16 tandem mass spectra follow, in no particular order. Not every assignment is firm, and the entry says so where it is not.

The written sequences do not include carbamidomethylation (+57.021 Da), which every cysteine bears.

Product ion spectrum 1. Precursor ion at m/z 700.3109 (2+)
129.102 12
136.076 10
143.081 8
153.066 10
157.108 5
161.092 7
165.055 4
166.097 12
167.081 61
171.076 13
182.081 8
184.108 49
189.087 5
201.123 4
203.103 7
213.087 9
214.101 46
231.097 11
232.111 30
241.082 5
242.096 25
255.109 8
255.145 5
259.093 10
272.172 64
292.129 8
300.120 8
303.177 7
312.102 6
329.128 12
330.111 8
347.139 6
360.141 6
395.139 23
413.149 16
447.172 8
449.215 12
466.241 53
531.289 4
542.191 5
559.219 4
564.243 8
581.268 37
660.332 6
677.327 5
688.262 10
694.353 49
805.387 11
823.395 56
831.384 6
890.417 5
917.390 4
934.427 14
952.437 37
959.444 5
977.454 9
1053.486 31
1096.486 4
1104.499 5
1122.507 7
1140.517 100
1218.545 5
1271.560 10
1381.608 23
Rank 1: QMSTEEIDRQY (0.99)
Modifications: none
Precursor mass error: -0.9 ppm
Explained intensity: 60%
Bond coverage: 9 of 10
Precursor neutral mass: 1398.607 Da
Residues the ladder does not order: R9-Q10
Matched peaks: immonium Y 136.076 | int(ST-CO) 161.092 | int(ST-H2O) 171.076 | y_1 182.081 | int(ST) 189.087 | int(TE-CO) 203.103 | int(TE-H2O) 213.087 | int(TE) 231.097 | a_2 232.111 | int(EE-H2O) 241.082 | b_2-H2O 242.096 | int(EE) 259.093 | y_2-H2O 292.129 | b_3-H2O 329.128 | b_3-NH3 330.111 | b_3 347.139 | int(TEE) 360.141 | int(STEE) 447.172 | y_3-NH3 449.215 | y_3 466.241 | b_5-H2O 559.219 | y_4-NH3 564.243 | y_4 581.268 | y_5-NH3 677.327 | b_6-H2O 688.262 | y_5 694.353 | y_6-H2O 805.387 | y_6 823.395 | y_7-H2O 934.427 | y_7 952.437 | y_8 1053.486 | y_9-H2O 1122.507 | y_9 1140.517 | b_10 1218.545 | y_10 1271.560

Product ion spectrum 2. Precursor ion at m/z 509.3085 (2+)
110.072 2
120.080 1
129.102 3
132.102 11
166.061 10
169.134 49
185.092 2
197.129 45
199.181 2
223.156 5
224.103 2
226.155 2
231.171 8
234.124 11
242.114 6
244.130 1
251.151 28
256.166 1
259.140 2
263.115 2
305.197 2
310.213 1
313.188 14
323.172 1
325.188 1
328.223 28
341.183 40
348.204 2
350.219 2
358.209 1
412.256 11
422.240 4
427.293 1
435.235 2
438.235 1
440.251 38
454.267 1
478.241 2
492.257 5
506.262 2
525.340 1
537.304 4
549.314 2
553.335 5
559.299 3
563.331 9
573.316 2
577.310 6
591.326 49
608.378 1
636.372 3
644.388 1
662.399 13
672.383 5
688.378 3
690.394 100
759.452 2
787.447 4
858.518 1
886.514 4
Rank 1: IHPSGVVPVL (0.99)
Modifications: none
Precursor mass error: +0.6 ppm
Explained intensity: 82%
Bond coverage: 8 of 9
Protein match: NADH dehydrogenase [ubiquinone] iron-sulfur protein 3, mitochondrial (nuo-2, Q86NC2)
Residues: 85-94
Organism: Caenorhabditis elegans
Precursor neutral mass: 1016.602 Da
Residues the ladder does not order: I1-H2
Matched peaks: immonium H 110.072 | y_1 132.102 | int(VP-CO) 169.134 | int(PS) 185.092 | int(VP) 197.129 | a_2 223.156 | int(PSG-H2O) 224.103 | y_2 231.171 | int(PSG) 242.114 | int(SGV) 244.130 | b_2 251.151 | int(GVV) 256.166 | y_3-H2O 310.213 | y_3 328.223 | int(PSGV) 341.183 | b_3 348.204 | y_4 427.293 | b_4 435.235 | int(PSGVV) 440.251 | b_5 492.257 | int(PSGVVP) 537.304 | a_6 563.331 | b_6-H2O 573.316 | b_6 591.326 | a_7 662.399 | b_7-H2O 672.383 | b_7 690.394 | a_8 759.452 | b_8 787.447 | a_9 858.518 | b_9 886.514

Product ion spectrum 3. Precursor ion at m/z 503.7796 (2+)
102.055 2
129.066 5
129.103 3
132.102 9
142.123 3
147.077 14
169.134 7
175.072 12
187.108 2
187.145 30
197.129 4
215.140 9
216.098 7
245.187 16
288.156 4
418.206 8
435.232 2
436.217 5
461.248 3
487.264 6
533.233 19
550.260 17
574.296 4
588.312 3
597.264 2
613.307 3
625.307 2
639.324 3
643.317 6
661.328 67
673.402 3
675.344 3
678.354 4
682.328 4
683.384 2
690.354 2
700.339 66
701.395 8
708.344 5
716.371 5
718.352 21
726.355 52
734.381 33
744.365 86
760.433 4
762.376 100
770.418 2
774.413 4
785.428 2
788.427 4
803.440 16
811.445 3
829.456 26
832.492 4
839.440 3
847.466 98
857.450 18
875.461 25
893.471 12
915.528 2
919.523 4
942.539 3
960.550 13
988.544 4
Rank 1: SSSRDKTIL (0.99)
Modifications: none
Precursor mass error: -0.8 ppm
Explained intensity: 62%
Bond coverage: 7 of 8
Protein match: Small ribosomal subunit protein RACK1 (rack-1, Q21215)
Residues: 35-43
Organism: Caenorhabditis elegans
Precursor neutral mass: 1005.545 Da
Residues the ladder does not order: S3-R4
Matched peaks: y_1 132.102 | a_2 147.077 | b_2 175.072 | int(TI-CO) 187.145 | int(TI-H2O) 197.129 | int(TI) 215.140 | y_2 245.187 | b_4 418.206 | int(SRDK) 487.264 | b_5 533.233 | b_6-H2O 643.317 | b_6 661.328 | a_7 734.381 | b_7-H2O 744.365 | b_7 762.376 | y_7 832.492 | a_8 847.466 | b_8-H2O 857.450 | b_8 875.461 | y_8 919.523

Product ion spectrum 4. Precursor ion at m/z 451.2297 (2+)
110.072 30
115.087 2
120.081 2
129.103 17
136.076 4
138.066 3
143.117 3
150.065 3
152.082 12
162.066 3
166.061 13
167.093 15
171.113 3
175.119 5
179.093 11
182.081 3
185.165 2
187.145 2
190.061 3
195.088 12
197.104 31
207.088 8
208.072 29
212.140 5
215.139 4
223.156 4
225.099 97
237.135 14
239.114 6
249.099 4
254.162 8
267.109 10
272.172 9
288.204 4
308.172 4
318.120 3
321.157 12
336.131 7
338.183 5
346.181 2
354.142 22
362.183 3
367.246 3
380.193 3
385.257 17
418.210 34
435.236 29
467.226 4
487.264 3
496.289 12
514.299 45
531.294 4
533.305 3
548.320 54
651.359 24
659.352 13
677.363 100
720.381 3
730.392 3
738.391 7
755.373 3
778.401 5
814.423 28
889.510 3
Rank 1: SHELPRY (0.99)
Modifications: none
Precursor mass error: -0.6 ppm
Explained intensity: 64%
Bond coverage: 6 of 6
Protein match: Large ribosomal subunit protein uL18 (rpl-5, P49405)
Residues: 80-86
Organism: Caenorhabditis elegans
Precursor neutral mass: 900.445 Da
Residues the ladder does not order: none
Matched peaks: immonium H 110.072 | immonium Y 136.076 | y_1 182.081 | a_2 197.104 | b_2-H2O 207.088 | b_2 225.099 | int(HE-CO) 239.114 | int(HE-H2O) 249.099 | int(PR) 254.162 | int(HE) 267.109 | y_2-NH3 321.157 | b_3-H2O 336.131 | y_2 338.183 | b_3 354.142 | int(HEL-H2O) 362.183 | int(LPR) 367.246 | int(HEL) 380.193 | y_3-NH3 418.210 | y_3 435.236 | b_4 467.226 | int(ELPR) 496.289 | y_4-NH3 531.294 | y_4 548.320 | y_5-H2O 659.352 | y_5 677.363 | b_6 720.381 | y_6 814.423

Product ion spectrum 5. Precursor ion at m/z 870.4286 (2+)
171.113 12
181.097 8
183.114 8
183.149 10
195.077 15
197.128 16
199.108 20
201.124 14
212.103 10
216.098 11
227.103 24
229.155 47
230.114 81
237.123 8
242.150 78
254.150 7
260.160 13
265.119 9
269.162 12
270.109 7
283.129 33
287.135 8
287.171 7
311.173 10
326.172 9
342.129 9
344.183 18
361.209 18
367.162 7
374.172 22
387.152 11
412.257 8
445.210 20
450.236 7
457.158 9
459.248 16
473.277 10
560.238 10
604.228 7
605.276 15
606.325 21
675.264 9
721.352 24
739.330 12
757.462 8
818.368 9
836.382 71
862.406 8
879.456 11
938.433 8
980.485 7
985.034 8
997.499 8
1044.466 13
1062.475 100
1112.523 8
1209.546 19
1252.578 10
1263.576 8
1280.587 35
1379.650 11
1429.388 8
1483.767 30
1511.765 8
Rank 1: KASYGVDDPEFAVTQL (0.99)
Modifications: none
Precursor mass error: +0.7 ppm
Explained intensity: 49%
Bond coverage: 10 of 15
Protein match: Stomatin-like protein stl-1 (stl-1, H2FLJ1)
Residues: 114-129
Organism: Caenorhabditis elegans
Precursor neutral mass: 1738.843 Da
Residues the ladder does not order: K1-S3, G5-V6, P9-E10, Q15-L16
Matched peaks: b_2-NH3 183.114 | y_2-H2O 242.150 | y_2 260.160 | b_3-H2O 269.162 | b_3 287.171 | int(DPE) 342.129 | y_3-NH3 344.183 | y_3 361.209 | int(PEF) 374.172 | int(GVDD) 387.152 | int(PEFA) 445.210 | b_4 450.236 | int(DDPE) 457.158 | b_11^2 605.276 | b_6 606.325 | b_7 721.352 | b_8-H2O 818.368 | b_8 836.382 | b_10-H2O 1044.466 | b_10 1062.475 | b_11 1209.546 | b_12 1280.587 | b_13 1379.650

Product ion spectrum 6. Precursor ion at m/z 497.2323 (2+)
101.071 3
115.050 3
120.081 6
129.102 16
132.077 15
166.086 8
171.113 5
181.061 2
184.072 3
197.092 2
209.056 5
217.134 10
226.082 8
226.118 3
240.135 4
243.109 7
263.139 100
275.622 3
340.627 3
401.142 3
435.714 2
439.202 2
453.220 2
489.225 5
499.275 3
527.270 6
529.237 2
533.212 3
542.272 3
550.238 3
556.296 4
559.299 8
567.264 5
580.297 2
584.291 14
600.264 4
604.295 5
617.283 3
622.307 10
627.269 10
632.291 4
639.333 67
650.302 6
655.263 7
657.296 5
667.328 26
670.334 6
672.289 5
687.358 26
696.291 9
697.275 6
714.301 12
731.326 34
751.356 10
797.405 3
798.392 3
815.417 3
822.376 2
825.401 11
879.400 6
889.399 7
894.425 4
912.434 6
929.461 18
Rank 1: NQQRGM(+15.99)PF (0.99)
Modifications: oxidation on M6
Precursor mass error: +0.2 ppm
Explained intensity: 48%
Bond coverage: 5 of 7
Protein match: Prion-like-(Q/N-rich)-domain-bearing protein (pqn-70, Q7JLH5)
Residues: 217-224
Organism: Caenorhabditis elegans
Precursor neutral mass: 992.450 Da
Residues the ladder does not order: N1-Q2, Q3-R4
Matched peaks: immonium Q 101.071 | immonium F 120.081 | y_1 166.086 | b_2-NH3 226.082 | b_2 243.109 | y_2 263.139 | int(QRGM(+15.99)) 489.225 | a_4 499.275 | b_4 527.270 | a_5 556.296 | y_5-CH4SO 559.299 | b_5-NH3 567.264 | b_5 584.291 | b_6-CH4SO 667.328 | y_6-CH4SO 687.358 | b_6-NH3 714.301 | b_6 731.326 | y_6 751.356 | y_7-CH4SO 815.417

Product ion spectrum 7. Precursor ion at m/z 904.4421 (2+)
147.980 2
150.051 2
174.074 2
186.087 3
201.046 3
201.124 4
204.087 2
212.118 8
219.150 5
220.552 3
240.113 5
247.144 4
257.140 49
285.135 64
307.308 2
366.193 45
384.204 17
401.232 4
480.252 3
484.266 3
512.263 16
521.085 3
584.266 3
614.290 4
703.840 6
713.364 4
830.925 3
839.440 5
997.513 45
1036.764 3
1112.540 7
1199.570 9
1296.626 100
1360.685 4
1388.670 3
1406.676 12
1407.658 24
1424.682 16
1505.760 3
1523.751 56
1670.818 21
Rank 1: HFVQPSDANVVREFY (0.99)
Modifications: none
Precursor mass error: +0.4 ppm
Explained intensity: 89%
Bond coverage: 9 of 14
Protein match: Translocon-associated protein subunit alpha (trap-1, Q95XT5)
Residues: 54-68
Organism: Caenorhabditis elegans
Precursor neutral mass: 1806.870 Da
Residues the ladder does not order: A8-V10, R12-Y15
Matched peaks: int(AN) 186.087 | int(FV-CO) 219.150 | int(FV) 247.144 | a_2 257.140 | b_2 285.135 | b_3-H2O 366.193 | b_3 384.204 | a_4 484.266 | b_4 512.263 | int(PSDANV) 584.266 | y_4 614.290 | y_12-H2O^2 703.840 | y_5 713.364 | y_8 997.513 | y_9 1112.540 | y_10 1199.570 | y_11 1296.626 | y_12-H2O 1406.676 | y_12-NH3 1407.658 | y_12 1424.682 | y_13 1523.751 | y_14 1670.818

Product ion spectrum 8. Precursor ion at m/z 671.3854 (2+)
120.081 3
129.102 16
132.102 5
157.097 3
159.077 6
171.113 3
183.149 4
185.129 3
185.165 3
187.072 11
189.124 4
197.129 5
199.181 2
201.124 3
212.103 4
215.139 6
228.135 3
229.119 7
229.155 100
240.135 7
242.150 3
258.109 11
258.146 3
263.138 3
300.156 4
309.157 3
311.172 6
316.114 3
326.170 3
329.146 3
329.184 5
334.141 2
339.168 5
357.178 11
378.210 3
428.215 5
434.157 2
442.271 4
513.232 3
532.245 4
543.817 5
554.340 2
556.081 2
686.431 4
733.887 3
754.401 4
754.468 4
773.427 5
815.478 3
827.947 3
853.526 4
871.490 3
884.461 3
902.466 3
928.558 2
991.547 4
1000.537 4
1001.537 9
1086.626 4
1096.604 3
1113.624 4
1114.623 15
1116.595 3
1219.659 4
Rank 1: DAEKSKIVEIPL (0.99)
Modifications: none
Precursor mass error: +0.8 ppm
Explained intensity: 39%
Bond coverage: 6 of 11
Protein match: Ribosome-binding protein 1 (tcc-1, Q9GRZ9)
Residues: 470-481
Organism: Caenorhabditis elegans
Precursor neutral mass: 1340.756 Da
Residues the ladder does not order: D1-A2, K4-V8
Matched peaks: y_1 132.102 | a_2 159.077 | b_2 187.072 | y_2 229.155 | int(AEK-H2O) 311.172 | b_3 316.114 | int(AEK) 329.184 | b_5-H2O 513.232 | b_8 871.490 | b_9 1000.537 | b_10 1113.624

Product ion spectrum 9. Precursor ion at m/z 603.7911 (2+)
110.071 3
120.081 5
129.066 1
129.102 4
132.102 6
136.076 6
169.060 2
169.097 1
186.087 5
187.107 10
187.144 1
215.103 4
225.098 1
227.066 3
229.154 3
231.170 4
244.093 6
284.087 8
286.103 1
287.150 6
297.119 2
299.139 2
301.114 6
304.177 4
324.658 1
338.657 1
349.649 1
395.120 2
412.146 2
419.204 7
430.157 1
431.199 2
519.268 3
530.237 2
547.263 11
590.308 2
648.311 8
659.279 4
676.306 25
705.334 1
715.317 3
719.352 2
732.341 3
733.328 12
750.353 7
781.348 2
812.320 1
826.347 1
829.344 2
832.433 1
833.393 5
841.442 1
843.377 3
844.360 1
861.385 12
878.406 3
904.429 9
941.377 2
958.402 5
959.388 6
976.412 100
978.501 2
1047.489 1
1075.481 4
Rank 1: FRDQEGQDVL (0.99)
Modifications: none
Precursor mass error: -0.0 ppm
Explained intensity: 77%
Bond coverage: 8 of 9
Protein match: ATP synthase subunit beta, mitochondrial (atp-2, P46561)
Residues: 302-311
Organism: Caenorhabditis elegans
Precursor neutral mass: 1205.568 Da
Residues the ladder does not order: F1-R2
Matched peaks: immonium F 120.081 | y_1 132.102 | int(GQ) 186.087 | int(DV-CO) 187.107 | int(DV) 215.103 | y_2 231.170 | int(DQ) 244.093 | b_2-NH3 287.150 | int(GQD) 301.114 | b_2 304.177 | b_5^2 338.657 | b_3 419.204 | int(DQEG) 430.157 | b_7^2 431.199 | a_4 519.268 | b_4-NH3 530.237 | b_4 547.263 | a_5 648.311 | b_5-NH3 659.279 | b_5 676.306 | a_6 705.334 | b_6-H2O 715.317 | b_6 733.328 | a_7 833.393 | b_7-H2O 843.377 | b_7-NH3 844.360 | b_7 861.385 | b_8-H2O 958.402 | b_8-NH3 959.388 | b_8 976.412 | a_9 1047.489 | b_9 1075.481

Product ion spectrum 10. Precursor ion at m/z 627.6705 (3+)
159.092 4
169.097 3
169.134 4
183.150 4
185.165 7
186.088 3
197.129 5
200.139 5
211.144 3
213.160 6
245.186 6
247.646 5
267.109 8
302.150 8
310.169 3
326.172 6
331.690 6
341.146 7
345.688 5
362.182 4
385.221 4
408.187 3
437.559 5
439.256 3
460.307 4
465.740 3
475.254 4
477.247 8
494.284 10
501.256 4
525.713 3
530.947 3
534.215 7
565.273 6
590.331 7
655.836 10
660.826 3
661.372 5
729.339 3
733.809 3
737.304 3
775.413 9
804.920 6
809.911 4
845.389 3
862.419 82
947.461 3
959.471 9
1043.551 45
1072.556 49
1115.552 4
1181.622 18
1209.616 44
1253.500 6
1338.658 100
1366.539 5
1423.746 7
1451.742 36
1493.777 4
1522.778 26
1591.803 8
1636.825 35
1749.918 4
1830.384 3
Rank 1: VREHPAGDPLHELANLL (0.99)
Modifications: none
Precursor mass error: -0.4 ppm
Explained intensity: 69%
Bond coverage: 12 of 16
Protein match: Exocyst complex component Sec10 (CELE_Y38F1A.1, Q9XWM5)
Residues: 176-192
Organism: Caenorhabditis elegans
Precursor neutral mass: 1879.990 Da
Residues the ladder does not order: V1-E3, H4-P5, G7-D8
Matched peaks: int(PA) 169.097 | int(PL-CO) 183.150 | int(AN) 186.088 | int(PL) 211.144 | y_2 245.186 | int(EH) 267.109 | b_5^2 310.169 | int(DPL) 326.172 | int(PAGD) 341.146 | b_6^2 345.688 | b_3 385.221 | int(PLHE) 477.247 | int(PLHEL) 590.331 | b_12-H2O^2 660.826 | int(PLHELA) 661.372 | b_15-H2O^2 809.911 | b_8-NH3 845.389 | b_8 862.419 | b_9 959.471 | b_10 1072.556 | a_11 1181.622 | b_11 1209.616 | b_12 1338.658 | a_13 1423.746 | b_13 1451.742 | b_14 1522.778 | b_15 1636.825 | b_16 1749.918

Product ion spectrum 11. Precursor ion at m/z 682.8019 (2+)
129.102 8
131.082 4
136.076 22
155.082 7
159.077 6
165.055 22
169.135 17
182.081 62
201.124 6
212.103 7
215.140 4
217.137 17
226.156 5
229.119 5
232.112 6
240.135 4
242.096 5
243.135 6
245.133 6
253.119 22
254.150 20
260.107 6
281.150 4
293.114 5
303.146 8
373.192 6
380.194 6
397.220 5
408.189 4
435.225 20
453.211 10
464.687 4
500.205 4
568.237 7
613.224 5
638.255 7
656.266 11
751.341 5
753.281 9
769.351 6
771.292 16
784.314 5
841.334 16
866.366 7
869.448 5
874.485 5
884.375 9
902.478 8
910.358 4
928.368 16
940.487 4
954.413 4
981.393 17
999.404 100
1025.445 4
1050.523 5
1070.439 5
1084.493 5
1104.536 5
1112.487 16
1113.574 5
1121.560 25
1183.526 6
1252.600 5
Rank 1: ASGSEDHSIDIAY (0.98)
Modifications: none
Precursor mass error: +0.0 ppm
Explained intensity: 47%
Bond coverage: 6 of 12
Protein match: WD_REPEATS_REGION domain-containing protein (thoc-3, P91867)
Residues: 267-279
Organism: Caenorhabditis elegans
Precursor neutral mass: 1363.589 Da
Residues the ladder does not order: A1-S2, G3-S8
Matched peaks: a_2 131.082 | immonium Y 136.076 | b_2 159.077 | y_1 182.081 | int(SI) 201.124 | int(ID) 229.119 | y_2 253.119 | int(DHSI) 453.211 | b_10^2 500.205 | b_8-H2O 753.281 | b_8 771.292 | b_9-H2O 866.366 | b_9 884.375 | b_10-H2O 981.393 | b_10 999.404 | a_11 1084.493 | b_11 1112.487 | b_12 1183.526

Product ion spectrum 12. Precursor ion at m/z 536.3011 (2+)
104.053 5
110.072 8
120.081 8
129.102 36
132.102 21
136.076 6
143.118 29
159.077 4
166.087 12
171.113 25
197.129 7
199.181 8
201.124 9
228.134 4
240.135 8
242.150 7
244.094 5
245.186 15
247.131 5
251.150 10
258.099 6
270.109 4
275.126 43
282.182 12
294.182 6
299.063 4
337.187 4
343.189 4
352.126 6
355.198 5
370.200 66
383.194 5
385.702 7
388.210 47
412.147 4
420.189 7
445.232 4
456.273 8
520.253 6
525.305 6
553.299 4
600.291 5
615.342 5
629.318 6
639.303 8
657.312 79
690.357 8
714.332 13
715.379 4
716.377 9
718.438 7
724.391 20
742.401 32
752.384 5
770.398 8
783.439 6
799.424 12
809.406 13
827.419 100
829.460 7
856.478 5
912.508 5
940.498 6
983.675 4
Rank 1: HHLPDGIGLL (0.98)
Modifications: none
Precursor mass error: +0.3 ppm
Explained intensity: 67%
Bond coverage: 7 of 9
Protein match: Disease resistance R13L4/SHOC-2-like LRR domain-containing protein (CELE_F56A8.3, Q95ZS5)
Residues: 74-83
Organism: Caenorhabditis elegans
Precursor neutral mass: 1070.588 Da
Residues the ladder does not order: P4-D5
Matched peaks: immonium H 110.072 | y_1 132.102 | int(GI-CO) 143.118 | int(GI) 171.113 | int(GIG) 228.134 | y_2 245.186 | a_2 247.131 | int(HL) 251.150 | int(PDG) 270.109 | b_2 275.126 | b_3-H2O 370.200 | int(LPDG) 383.194 | b_7^2 385.702 | b_3 388.210 | int(PDGIGL) 553.299 | b_5 600.291 | a_6 629.318 | b_6-H2O 639.303 | b_6 657.312 | a_7 742.401 | b_7-H2O 752.384 | b_7 770.398 | a_8 799.424 | b_8-H2O 809.406 | b_8 827.419 | a_9 912.508 | b_9 940.498

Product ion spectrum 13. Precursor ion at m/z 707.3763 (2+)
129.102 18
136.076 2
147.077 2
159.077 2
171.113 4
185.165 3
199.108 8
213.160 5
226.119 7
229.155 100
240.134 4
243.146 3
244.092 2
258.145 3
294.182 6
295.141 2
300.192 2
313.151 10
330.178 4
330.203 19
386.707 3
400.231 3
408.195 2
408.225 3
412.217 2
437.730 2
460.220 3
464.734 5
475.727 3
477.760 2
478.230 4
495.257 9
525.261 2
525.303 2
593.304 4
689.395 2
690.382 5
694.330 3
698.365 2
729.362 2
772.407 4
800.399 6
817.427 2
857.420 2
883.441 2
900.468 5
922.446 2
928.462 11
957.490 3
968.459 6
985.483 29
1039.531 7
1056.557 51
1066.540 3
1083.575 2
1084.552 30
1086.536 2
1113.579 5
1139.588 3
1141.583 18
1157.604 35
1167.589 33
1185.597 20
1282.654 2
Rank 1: unassigned
Precursor neutral mass: 1412.738 Da

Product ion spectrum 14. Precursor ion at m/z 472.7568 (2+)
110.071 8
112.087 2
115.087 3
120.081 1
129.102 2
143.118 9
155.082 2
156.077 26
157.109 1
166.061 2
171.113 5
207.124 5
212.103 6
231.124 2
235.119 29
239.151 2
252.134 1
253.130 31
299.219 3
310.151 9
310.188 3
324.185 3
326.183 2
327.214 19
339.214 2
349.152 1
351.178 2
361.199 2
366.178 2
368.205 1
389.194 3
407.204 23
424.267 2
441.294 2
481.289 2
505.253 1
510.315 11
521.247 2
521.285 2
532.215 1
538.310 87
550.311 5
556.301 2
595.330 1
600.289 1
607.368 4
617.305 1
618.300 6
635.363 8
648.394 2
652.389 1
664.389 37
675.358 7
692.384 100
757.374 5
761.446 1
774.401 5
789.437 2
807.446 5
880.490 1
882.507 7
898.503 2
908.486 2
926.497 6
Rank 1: no confident match
Precursor neutral mass: 943.499 Da

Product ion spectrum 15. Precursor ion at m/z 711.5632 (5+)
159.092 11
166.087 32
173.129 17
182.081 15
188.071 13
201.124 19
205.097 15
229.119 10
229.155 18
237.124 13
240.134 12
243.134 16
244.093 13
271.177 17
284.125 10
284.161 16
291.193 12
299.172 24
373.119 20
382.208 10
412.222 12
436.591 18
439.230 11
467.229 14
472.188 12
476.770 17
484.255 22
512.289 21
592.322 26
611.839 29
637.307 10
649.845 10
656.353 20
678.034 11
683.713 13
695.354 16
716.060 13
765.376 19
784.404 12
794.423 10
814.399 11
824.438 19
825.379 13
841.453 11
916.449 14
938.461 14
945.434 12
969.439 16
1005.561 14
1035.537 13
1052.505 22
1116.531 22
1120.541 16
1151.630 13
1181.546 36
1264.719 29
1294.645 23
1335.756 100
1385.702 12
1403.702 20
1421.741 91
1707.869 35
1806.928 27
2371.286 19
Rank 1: ENRKGAPAKAGAIAPCDVKLPPQNTGM(+15.99)GPEKTSF (0.90)
Modifications: oxidation on M27
Precursor mass error: -0.6 ppm
Explained intensity: 39%
Bond coverage: 13 of 33
Protein match: Large ribosomal subunit protein uL10 (rplp-0, Q93572)
Residues: 104-137
Organism: Caenorhabditis elegans
Precursor neutral mass: 3552.780 Da
Residues the ladder does not order: E1-N2, R3-A6, P7-A8, G11-A12, P15-D17, K19-T25, G26-M27, G28-S33
Matched peaks: y_1 166.087 | int(APA) 240.134 | b_2 244.093 | int(AKA) 271.177 | int(GPE) 284.125 | int(PCD) 373.119 | int(GPEK) 412.222 | int(PCDV) 472.188 | b_9^2 476.770 | b_10^2 512.289 | b_6 656.353 | y_7 765.376 | b_8 824.438 | y_9 969.439 | b_10-H2O 1005.561 | y_19-H2O^2 1052.505 | b_12 1151.630 | b_13 1264.719 | b_14 1335.756 | b_17 1707.869 | b_18 1806.928

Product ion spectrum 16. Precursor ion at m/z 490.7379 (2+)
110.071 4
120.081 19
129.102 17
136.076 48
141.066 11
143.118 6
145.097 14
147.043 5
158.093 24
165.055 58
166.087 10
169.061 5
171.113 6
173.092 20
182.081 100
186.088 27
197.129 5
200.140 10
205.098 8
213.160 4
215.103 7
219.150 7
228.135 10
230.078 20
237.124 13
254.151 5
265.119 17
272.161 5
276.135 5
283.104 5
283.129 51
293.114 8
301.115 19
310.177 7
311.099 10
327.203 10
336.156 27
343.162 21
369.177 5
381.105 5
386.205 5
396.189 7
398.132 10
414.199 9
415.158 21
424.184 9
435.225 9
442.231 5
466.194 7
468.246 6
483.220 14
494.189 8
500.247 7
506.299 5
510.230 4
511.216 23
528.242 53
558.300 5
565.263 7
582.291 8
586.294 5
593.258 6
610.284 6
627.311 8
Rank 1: NADNLVATY (0.98)
Modifications: none
Precursor mass error: +0.2 ppm
Explained intensity: 67%
Bond coverage: 7 of 8
Protein match: Large ribosomal subunit protein uL18 (rpl-5, P49405)
Residues: 231-239
Organism: Caenorhabditis elegans
Precursor neutral mass: 979.461 Da
Residues the ladder does not order: N1-A2
Matched peaks: immonium Y 136.076 | int(VA-CO) 143.118 | int(AT-CO) 145.097 | a_2 158.093 | b_2-NH3 169.061 | int(VA) 171.113 | int(AT) 173.092 | y_1 182.081 | b_2 186.088 | int(NL-CO) 200.140 | int(LV) 213.160 | int(NL) 228.135 | int(DN) 230.078 | int(VAT-H2O) 254.151 | y_2-H2O 265.119 | int(VAT) 272.161 | b_3-H2O 283.104 | y_2 283.129 | b_3 301.115 | int(NLV) 327.203 | y_3-H2O 336.156 | int(DNL) 343.162 | b_4-NH3 398.132 | int(ADNL) 414.199 | b_4 415.158 | y_4-H2O 435.225 | int(DNLV) 442.231 | a_5 500.247 | b_5-H2O 510.230 | b_5-NH3 511.216 | b_5 528.242 | b_6-NH3 610.284 | b_6 627.311

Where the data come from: The sample originates from Caenorhabditis elegans. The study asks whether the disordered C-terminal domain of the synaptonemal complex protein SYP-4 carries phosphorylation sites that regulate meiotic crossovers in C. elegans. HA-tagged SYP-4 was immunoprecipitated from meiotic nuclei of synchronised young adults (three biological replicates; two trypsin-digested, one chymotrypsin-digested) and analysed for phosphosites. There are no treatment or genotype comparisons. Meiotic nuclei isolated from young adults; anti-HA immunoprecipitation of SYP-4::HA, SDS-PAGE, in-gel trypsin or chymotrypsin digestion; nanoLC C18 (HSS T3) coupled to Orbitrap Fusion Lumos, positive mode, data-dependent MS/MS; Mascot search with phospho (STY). Proteolysis was carried out with chymotrypsin.